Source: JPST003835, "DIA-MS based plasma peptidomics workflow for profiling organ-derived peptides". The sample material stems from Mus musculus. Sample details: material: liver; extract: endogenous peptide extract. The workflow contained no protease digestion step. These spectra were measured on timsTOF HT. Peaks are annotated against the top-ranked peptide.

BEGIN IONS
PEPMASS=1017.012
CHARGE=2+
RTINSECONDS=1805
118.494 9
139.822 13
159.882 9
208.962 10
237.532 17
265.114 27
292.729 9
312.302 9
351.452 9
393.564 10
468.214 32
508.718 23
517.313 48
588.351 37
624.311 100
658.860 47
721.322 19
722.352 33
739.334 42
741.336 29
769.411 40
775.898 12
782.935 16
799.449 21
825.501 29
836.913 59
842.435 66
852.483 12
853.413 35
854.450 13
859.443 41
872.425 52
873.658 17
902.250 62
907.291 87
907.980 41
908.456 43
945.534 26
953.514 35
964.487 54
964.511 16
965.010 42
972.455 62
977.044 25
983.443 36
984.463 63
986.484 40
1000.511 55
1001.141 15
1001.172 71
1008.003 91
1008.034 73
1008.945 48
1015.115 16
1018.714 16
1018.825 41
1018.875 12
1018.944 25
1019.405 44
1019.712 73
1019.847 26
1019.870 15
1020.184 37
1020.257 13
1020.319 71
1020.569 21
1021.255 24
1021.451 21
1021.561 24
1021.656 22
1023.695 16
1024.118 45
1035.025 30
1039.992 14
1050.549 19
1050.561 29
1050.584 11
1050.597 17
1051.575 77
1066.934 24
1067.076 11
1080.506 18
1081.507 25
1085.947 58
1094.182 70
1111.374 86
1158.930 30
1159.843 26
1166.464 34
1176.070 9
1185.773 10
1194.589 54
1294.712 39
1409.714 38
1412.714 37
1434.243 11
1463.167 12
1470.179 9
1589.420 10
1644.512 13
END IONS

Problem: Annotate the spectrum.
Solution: 517.313 (y5) | 588.351 (y6) | 624.311 (b6) | 721.322 (b7-H2O) | 739.334 (b7) | 769.411 (y14++) | 836.913 (b15++) | 842.435 (y15-NH3++) | 872.425 (b16++) | 953.514 (y9) | 964.487 (b18++) | 983.443 (b9) | 1008.003 (parent-H2O++) | 1050.561 (y10) | 1080.506 (b10) | 1294.712 (y12) | 1409.714 (y13)

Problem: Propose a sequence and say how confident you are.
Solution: SGTSYKDLMPHDLARAALS - almost certain

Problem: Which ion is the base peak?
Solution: Identity of m/z 624.311: b6 - the first 6 residues (SGTSYK), charge 1+.

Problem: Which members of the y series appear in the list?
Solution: y5, y6, y9, y10, y12, y13 and y14.

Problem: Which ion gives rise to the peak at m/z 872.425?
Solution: It is b16++ at m/z 872.425: the first 16 residues (SGTSYKDLMPHDLARA), charge 2+.